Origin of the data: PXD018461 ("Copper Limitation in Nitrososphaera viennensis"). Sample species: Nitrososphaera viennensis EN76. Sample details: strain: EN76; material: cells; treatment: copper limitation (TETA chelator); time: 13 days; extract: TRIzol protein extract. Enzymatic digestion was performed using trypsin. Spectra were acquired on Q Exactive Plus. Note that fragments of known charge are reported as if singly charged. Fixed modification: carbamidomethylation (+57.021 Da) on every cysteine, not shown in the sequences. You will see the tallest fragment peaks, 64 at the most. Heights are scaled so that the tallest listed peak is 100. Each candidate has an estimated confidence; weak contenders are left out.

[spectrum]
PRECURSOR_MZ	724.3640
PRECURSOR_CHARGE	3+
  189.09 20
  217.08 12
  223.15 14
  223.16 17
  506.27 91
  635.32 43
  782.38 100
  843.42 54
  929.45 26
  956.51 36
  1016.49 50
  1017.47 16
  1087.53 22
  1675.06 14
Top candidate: SEIERLDIQASFFEPFSR, confident
Modified residues: none
Theoretical neutral mass: 2170.0695 Da
Species: Nitrososphaera viennensis
Neutral mass: 2170.070 Da
Residues the ladder does not order: S1-E2, I3-D7, P15-R18
Marked peaks:
mz,ion
506.27,y4+
635.32,y5+
782.38,y6+
929.45,y7+
1016.49,y8+
1087.53,y9+
217.08,b2+
843.42,b7+
956.51,b8+
189.09,a2+